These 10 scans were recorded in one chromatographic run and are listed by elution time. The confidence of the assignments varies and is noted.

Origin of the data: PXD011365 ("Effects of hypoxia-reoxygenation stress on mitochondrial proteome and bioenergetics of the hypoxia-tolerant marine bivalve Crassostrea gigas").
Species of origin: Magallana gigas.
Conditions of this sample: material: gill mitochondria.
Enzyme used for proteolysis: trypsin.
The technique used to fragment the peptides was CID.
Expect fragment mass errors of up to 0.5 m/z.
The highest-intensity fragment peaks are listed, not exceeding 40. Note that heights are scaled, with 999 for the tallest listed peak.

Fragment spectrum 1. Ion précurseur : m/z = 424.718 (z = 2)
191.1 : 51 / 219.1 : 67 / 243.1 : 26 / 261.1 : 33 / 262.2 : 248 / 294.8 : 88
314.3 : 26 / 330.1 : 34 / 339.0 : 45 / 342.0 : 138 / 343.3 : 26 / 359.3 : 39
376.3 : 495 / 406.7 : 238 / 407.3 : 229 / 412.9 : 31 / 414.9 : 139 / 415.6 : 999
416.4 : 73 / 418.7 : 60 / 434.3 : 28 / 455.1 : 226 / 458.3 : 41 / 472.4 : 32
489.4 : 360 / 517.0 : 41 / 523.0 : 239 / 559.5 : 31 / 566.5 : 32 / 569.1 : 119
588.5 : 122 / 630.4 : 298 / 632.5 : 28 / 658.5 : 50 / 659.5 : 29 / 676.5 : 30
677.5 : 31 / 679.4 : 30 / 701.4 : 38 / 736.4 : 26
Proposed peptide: EMVLNSR, probability 0.80
Peak annotations:
ion	m/z
b2-H2O+	243.1
b2+	261.1
y2+	262.2
y5++	294.8
b3-H2O+	342.0
y3+	376.3
precursor-H2O++	415.6
y4-NH3+	472.4
y4+	489.4
b5-H2O+	569.1
y5+	588.5
y6-H2O+	701.4

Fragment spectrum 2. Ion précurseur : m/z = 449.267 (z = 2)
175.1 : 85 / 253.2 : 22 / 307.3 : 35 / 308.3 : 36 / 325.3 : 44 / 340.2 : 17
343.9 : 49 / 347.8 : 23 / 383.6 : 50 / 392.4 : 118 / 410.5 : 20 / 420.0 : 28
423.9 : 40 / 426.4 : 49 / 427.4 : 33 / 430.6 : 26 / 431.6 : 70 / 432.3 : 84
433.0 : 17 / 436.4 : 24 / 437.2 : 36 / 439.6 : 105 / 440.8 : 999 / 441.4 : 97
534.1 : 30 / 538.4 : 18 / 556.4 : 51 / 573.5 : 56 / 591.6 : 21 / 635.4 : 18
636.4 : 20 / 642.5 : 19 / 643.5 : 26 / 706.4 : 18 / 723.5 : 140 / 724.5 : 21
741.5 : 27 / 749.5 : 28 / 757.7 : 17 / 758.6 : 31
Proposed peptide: no confident match

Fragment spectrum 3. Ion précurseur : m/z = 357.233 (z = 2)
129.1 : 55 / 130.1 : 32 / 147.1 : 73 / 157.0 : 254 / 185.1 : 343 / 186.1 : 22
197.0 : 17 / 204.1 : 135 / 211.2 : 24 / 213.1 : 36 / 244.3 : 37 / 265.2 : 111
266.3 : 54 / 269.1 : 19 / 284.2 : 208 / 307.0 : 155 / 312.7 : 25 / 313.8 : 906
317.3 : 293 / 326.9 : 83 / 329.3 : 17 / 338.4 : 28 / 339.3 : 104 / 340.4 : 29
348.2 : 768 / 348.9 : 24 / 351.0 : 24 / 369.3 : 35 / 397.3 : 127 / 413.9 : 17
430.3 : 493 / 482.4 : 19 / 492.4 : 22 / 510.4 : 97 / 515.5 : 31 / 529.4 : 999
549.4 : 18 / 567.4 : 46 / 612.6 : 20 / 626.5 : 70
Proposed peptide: unassigned

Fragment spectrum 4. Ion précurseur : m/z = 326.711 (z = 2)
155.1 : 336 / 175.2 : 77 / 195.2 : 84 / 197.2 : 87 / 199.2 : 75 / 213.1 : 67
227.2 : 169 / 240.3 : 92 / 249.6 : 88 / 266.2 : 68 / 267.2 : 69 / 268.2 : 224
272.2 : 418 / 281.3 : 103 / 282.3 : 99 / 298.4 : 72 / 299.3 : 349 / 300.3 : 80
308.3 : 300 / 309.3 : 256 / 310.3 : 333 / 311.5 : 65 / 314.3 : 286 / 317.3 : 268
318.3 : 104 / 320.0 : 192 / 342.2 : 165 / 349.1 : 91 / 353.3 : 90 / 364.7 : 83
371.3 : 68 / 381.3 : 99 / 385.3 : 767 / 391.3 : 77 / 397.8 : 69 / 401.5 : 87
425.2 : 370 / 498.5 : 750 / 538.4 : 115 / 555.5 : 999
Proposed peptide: no confident match

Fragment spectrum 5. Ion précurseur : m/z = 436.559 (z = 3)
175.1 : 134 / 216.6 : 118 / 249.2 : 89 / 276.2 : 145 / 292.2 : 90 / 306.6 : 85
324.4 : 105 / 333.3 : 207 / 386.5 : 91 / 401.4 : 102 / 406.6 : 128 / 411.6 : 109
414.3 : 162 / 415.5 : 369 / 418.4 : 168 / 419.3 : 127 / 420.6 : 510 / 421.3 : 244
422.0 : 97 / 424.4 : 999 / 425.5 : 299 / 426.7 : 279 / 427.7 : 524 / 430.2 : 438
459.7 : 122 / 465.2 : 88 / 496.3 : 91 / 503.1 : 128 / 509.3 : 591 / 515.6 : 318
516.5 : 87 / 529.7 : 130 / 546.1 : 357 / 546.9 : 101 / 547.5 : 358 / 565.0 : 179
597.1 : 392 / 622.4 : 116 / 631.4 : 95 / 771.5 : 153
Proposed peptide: not identified

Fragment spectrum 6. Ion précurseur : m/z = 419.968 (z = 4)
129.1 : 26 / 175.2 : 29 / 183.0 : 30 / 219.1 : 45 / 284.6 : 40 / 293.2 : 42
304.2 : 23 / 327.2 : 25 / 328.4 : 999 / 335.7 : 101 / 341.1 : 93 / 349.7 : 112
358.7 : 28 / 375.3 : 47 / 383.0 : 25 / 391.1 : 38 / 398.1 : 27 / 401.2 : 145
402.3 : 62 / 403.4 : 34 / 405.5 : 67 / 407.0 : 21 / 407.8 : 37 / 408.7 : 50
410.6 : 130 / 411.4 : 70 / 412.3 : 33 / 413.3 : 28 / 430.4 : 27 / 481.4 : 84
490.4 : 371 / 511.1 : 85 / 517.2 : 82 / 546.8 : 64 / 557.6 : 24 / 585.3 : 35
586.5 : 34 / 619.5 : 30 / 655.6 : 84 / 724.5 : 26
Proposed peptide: unknown

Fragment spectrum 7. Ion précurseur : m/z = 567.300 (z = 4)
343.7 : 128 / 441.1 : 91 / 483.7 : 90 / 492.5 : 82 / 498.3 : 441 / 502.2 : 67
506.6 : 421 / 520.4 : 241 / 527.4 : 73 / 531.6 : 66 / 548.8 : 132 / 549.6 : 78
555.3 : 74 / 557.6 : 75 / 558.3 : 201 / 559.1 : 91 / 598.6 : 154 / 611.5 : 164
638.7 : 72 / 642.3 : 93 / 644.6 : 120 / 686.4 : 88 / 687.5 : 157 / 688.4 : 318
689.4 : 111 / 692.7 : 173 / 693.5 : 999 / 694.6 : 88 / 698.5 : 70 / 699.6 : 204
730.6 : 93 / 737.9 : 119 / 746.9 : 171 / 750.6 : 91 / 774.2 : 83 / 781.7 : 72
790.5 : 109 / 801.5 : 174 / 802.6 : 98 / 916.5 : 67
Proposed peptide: unassigned

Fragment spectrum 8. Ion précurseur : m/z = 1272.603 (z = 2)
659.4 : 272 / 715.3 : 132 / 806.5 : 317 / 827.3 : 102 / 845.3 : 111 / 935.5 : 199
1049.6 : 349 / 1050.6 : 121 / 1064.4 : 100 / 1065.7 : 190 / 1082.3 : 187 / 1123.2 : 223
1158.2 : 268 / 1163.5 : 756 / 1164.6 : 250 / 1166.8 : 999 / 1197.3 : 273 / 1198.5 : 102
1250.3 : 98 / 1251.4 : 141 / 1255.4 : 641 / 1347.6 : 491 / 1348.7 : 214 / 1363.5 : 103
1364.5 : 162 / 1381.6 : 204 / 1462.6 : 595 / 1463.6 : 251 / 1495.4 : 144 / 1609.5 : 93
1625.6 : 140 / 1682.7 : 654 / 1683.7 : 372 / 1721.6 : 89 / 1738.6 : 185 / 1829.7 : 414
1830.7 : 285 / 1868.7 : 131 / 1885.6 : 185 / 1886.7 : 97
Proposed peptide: no peptide assigned

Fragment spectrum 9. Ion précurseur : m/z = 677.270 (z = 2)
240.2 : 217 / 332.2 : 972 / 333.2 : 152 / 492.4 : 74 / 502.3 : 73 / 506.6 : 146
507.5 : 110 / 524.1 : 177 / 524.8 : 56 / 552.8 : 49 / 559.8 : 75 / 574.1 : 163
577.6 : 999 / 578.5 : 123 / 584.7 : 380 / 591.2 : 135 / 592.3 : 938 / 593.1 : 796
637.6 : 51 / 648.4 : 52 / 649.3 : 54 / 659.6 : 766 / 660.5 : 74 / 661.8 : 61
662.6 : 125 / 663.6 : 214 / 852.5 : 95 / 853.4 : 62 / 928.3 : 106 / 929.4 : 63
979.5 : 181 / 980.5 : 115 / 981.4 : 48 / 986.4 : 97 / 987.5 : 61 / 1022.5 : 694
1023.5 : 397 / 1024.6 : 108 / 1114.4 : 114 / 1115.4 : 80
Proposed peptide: none found

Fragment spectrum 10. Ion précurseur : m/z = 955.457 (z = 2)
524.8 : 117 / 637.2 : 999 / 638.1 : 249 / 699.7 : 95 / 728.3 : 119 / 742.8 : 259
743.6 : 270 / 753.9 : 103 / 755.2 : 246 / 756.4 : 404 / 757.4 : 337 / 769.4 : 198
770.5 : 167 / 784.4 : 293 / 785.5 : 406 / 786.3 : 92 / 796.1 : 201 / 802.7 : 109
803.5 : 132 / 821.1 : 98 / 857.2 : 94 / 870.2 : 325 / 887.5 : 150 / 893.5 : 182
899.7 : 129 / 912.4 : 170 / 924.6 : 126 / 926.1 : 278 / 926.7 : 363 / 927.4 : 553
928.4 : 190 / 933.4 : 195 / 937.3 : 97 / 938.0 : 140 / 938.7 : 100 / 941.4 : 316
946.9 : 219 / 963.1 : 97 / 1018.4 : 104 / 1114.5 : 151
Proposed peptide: not identified